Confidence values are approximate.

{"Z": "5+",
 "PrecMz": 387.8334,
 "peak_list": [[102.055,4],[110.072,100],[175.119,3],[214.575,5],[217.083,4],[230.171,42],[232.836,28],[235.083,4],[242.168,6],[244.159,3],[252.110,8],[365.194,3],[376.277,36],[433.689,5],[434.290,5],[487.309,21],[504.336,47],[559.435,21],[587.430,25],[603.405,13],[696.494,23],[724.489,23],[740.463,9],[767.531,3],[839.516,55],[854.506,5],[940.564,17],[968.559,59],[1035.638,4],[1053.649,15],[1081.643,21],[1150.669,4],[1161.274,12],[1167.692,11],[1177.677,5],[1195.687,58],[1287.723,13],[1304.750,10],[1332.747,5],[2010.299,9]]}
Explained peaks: 102.055 -> imm. E | 110.072 -> imm. H | 230.171 -> intact tag | 242.168 -> b2+++ | 244.159 -> y2-NH3++ | 252.110 -> internal NH | 365.194 -> internal INH | 376.277 -> y1 | 487.309 -> y2-NH3 | 504.336 -> y2 | 559.435 -> a1 | 587.430 -> b1 | 603.405 -> y3 | 696.494 -> a2 | 724.489 -> b2 | 740.463 -> y4 | 839.516 -> b3 | 854.506 -> y5 | 940.564 -> a4 | 968.559 -> b4 | 1053.649 -> a5 | 1081.643 -> b5 | 1167.692 -> a6 | 1177.677 -> b6-H2O | 1195.687 -> b6 | 1304.750 -> a7 | 1332.747 -> b7
Ranking:
  (tmt)-K(tmt)HDEINHVQK(tmt) (0.99)
Theoretical neutral mass: 1934.1306 Da
Precursor error: -0.0 ppm
Bonds covered: 9 of 9
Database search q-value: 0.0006
Protein match: Histone acetyltransferase KAT8 (KAT8, Q9H7Z6)
Residues whose order the peaks leave open: none

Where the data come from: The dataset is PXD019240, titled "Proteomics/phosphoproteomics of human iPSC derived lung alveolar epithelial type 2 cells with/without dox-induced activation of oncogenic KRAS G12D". Origin (species): Homo sapiens. The sample was digested using trypsin. Recorded on Q Exactive HF-X. Multiply charged fragments may be listed at their singly charged m/z, since the data were charge-deconvoluted.